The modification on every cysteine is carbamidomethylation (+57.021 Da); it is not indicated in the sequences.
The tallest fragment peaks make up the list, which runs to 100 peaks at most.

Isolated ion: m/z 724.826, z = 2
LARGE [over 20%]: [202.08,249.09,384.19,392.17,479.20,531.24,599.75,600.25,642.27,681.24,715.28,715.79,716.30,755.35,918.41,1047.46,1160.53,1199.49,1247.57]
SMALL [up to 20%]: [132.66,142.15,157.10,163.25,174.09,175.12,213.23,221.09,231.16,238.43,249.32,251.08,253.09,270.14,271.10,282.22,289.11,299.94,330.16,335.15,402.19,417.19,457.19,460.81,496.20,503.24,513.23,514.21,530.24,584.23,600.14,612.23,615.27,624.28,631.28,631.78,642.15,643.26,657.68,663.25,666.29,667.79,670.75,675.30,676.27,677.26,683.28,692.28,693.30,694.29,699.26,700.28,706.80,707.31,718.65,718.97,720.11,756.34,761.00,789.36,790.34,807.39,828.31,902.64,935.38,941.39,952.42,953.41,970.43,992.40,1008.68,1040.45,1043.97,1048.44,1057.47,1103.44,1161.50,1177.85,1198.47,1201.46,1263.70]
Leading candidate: NSSLEYLYSGCR
Assignment confidence: firm
Competing matches: none found
Elemental formula: C61H93N17O22S; Calculated mass: 1447.6402 Da; Intensity explained: 47%; Bonds covered: 11 of 11; Observed mass: 1447.637 Da; Order not shown by the fragments: none
Peaks accounted for:
642.27 y5
918.41 y7
1047.46 y8
755.35 y6
479.20 y4
384.19 b4-H2O
716.30 precursor-NH3++
202.08 b2
392.17 y3
1247.57 y10
1160.53 y9
531.24 b5
807.39 b7
271.10 b3-H2O
790.34 b7-NH3
694.29 b6
289.11 b3
789.36 b7-H2O
624.28 y10++
402.19 b4
953.41 b8-NH3
175.12 y1
335.15 y2
174.09 a2
615.27 y10-H2O++
1057.47 b9
513.23 b5-H2O
514.21 b5-NH3
952.42 b8-H2O
417.19 int. SSLE
667.79 y11++
1040.45 b9-NH3

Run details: Experimental condition: run type: standard. The fragmentation method was HCD. Source: synthetic peptides.